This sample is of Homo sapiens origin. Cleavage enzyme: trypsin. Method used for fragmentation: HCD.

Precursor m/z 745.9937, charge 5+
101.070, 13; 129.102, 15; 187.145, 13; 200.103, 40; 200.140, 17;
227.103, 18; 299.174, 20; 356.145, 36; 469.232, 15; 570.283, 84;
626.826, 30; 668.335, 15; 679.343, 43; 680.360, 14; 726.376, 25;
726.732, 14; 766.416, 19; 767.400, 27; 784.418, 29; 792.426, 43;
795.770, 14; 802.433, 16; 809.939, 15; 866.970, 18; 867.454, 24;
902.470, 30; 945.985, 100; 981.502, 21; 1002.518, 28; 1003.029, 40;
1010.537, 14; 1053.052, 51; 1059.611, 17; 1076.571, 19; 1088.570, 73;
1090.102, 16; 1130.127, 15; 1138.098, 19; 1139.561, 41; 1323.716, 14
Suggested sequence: [Acetyl]-QSKPVTTPEEIAQVATISANGDKEIGNIISDAMKK
Confidence: high
Modifications: acetylation on the N-terminus
Chemical formula: C159H269N43O57S
Mass error: +3.4 ppm
Share of listed intensity explained: 78%
Bond coverage: 13 of 34
Source protein: 60 kDa heat shock protein, mitochondrial (HSPD1, P10809)
Measured neutral mass: 3724.932 Da
Annotation: 945.985: y18²⁺, 570.283: b10²⁺, 1088.570: y21²⁺, 1053.052: y20²⁺, 792.426: y7, 679.343: y6, 1139.561: b10, 200.103: int(AQ), 356.145: int(PEE), 902.470: y17²⁺, 626.826: b11²⁺, 784.418: b7, 1002.518: y19²⁺, 767.400: b7-NH3, 726.376: b13²⁺, 981.502: y28³⁺, 299.174: int(AQV), 1076.571: y10, 766.416: b7-H2O, 1138.098: y22²⁺, 227.103: int(PE), 802.433: b15-H2O²⁺, 129.102: y1-H2O, 469.232: int(PEEI), 809.939: y15²⁺, 101.070: Q immonium